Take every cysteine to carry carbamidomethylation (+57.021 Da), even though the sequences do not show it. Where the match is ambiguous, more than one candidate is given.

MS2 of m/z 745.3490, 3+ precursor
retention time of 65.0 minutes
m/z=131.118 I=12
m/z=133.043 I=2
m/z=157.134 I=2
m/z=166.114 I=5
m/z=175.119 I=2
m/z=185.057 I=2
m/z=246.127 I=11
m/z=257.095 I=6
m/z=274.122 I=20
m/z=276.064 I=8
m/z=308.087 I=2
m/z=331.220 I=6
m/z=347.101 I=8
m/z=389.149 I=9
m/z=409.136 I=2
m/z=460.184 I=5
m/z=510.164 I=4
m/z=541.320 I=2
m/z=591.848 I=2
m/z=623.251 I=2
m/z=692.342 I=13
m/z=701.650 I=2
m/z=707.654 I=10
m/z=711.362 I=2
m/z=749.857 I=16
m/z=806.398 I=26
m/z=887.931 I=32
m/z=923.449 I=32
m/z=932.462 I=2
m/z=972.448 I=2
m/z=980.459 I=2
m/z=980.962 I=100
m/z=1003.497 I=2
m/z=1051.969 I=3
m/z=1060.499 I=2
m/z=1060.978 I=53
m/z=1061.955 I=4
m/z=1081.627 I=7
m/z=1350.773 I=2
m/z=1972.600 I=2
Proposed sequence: ICDAYLDQYLWFEADRR
Confidence: firm, 99%
Elemental formula: C101H144N26O30S | Mass error: -0.5 ppm | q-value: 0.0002 | Species: Schizosaccharomyces pombe | Residues whose order the peaks leave open: Q8-D15
Annotation:
m/z=131.118 I=12 id=unassigned
m/z=133.043 I=2 id=C(cam) immonium
m/z=157.134 I=2 id=unassigned
m/z=166.114 I=5 id=y(2)++
m/z=175.119 I=2 id=y(1)
m/z=185.057 I=2 id=unassigned
m/z=246.127 I=11 id=a(2)
m/z=257.095 I=6 id=unassigned
m/z=274.122 I=20 id=b(2)
m/z=276.064 I=8 id=int(CD)
m/z=308.087 I=2 id=unassigned
m/z=331.220 I=6 id=y(2)
m/z=347.101 I=8 id=int(CDA)
m/z=389.149 I=9 id=b(3)
m/z=409.136 I=2 id=unassigned
m/z=460.184 I=5 id=b(4)
m/z=510.164 I=4 id=int(CDAY)
m/z=541.320 I=2 id=unassigned
m/z=591.848 I=2 id=unassigned
m/z=623.251 I=2 id=b(5)
m/z=692.342 I=13 id=y(10)++
m/z=701.650 I=2 id=unassigned
m/z=707.654 I=10 id=y(16)+++
m/z=711.362 I=2 id=unassigned
m/z=749.857 I=16 id=y(11)++
m/z=806.398 I=26 id=y(12)++
m/z=887.931 I=32 id=y(13)++
m/z=923.449 I=32 id=y(14)++
m/z=932.462 I=2 id=unassigned
m/z=972.448 I=2 id=y(15)-NH3++
m/z=980.459 I=2 id=unassigned
m/z=980.962 I=100 id=y(15)++
m/z=1003.497 I=2 id=unassigned
m/z=1051.969 I=3 id=y(16)-H2O++
m/z=1060.499 I=2 id=unassigned
m/z=1060.978 I=53 id=y(16)++
m/z=1061.955 I=4 id=unassigned
m/z=1081.627 I=7 id=unassigned
m/z=1350.773 I=2 id=unassigned
m/z=1972.600 I=2 id=unassigned

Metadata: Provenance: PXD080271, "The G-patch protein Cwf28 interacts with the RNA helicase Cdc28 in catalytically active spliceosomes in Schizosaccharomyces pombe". Origin (species): Schizosaccharomyces pombe. Sample conditions: strain: h- cwf28-TAP::KanMX4; genotype: Cwf28 C-terminally TAP-tagged; material: tandem affinity purification eluate from cells; treatment: bait: Cwf28-TAP; medium: YE + 5S, 32 °C; extract: tandem affinity purification, tryptic digest. Protein cleavage by trypsin. Instrument = LTQ Orbitrap Elite; fragmentation = HCD.